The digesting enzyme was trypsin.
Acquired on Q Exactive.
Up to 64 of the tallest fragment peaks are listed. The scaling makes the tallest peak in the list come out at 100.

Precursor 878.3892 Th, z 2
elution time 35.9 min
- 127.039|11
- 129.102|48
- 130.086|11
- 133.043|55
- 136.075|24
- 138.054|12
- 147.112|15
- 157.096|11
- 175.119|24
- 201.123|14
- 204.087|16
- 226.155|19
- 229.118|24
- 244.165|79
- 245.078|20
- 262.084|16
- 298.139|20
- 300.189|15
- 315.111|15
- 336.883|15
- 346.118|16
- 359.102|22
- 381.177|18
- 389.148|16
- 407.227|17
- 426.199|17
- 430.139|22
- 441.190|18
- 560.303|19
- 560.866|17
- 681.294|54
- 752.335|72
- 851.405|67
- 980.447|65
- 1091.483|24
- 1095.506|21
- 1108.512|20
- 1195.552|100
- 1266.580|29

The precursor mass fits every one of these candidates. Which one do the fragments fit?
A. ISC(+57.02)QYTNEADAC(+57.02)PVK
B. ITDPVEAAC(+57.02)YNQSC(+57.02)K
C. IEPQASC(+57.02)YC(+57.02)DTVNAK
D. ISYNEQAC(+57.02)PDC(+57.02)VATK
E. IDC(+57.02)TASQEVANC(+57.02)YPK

Choice E (IDC(+57.02)TASQEVANC(+57.02)YPK). Ion types: b and y; matched: 2 for A, 1 for B, 1 for C, 2 for D and 11 for E.

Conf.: 99%
Peak annotations: 147.112 -> y1; 244.165 -> y2; 407.227 -> y3; 681.294 -> y5; 752.335 -> y6; 851.405 -> y7; 980.447 -> y8; 1108.512 -> y9; 1266.580 -> y11; 229.118 -> b2; 389.148 -> b3; 129.102 -> y1-H2O; 130.086 -> y1-NH3; 226.155 -> y2-H2O; 1091.483 -> y9-NH3; 201.123 -> a2; 262.084 -> C(+57.02)T internal; 346.118 -> ANC(+57.02) internal; 133.043 -> imm(C(cam)); 136.075 -> imm(Y)